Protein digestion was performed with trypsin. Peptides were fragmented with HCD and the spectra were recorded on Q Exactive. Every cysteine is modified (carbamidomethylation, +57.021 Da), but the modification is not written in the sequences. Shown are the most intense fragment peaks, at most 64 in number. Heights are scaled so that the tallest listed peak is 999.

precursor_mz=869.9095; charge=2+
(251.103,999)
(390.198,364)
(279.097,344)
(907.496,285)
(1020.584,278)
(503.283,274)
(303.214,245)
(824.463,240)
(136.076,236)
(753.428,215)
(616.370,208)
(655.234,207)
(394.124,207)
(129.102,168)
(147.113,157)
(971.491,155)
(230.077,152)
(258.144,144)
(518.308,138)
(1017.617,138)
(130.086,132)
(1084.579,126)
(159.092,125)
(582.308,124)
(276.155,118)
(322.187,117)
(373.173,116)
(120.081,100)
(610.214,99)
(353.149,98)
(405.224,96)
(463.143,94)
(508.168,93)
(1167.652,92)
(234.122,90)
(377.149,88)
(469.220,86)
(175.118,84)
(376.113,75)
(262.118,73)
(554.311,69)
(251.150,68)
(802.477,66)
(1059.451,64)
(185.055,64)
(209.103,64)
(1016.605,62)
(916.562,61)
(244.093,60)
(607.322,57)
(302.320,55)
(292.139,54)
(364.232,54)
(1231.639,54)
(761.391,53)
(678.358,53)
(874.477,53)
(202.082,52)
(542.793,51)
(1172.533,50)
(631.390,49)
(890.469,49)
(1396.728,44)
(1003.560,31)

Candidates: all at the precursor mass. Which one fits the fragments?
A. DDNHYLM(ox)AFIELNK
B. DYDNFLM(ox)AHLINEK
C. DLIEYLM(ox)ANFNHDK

DYDNFLM(ox)AHLINEK, option B. Matched b and y ions per candidate: 3 for A, 15 for B and 1 for C.

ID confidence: high, 99%
Fragment matches:
251.103: a(2)
390.198: y(3)
279.097: b(2)
907.496: y(8)-CH4SO
1020.584: y(9)-CH4SO
503.283: y(4)
824.463: y(7)
136.076: Imm-Y
753.428: y(6)
616.370: y(5)
655.234: b(5)
394.124: b(3)
129.102: y(1)-H2O
147.113: y(1)
971.491: y(8)
230.077: int DN
258.144: y(2)-H2O
130.086: y(1)-NH3
1084.579: y(9)
276.155: y(2)
322.187: int AHL
373.173: y(3)-NH3
120.081: Imm-F
508.168: b(4)
1167.652: y(10)-CH4SO
234.122: int NF-CO
469.220: int LM(ox)AH
376.113: b(3)-H2O
262.118: int NF
251.150: int HL
1059.451: b(9)-CH4SO
209.103: int AH
244.093: int NE
607.322: y(10)-H2O(2+)
364.232: int HLI
1231.639: y(10)
202.082: int DN-CO
542.793: y(9)(2+)
1172.533: b(10)-CH4SO
1396.728: y(12)-CH4SO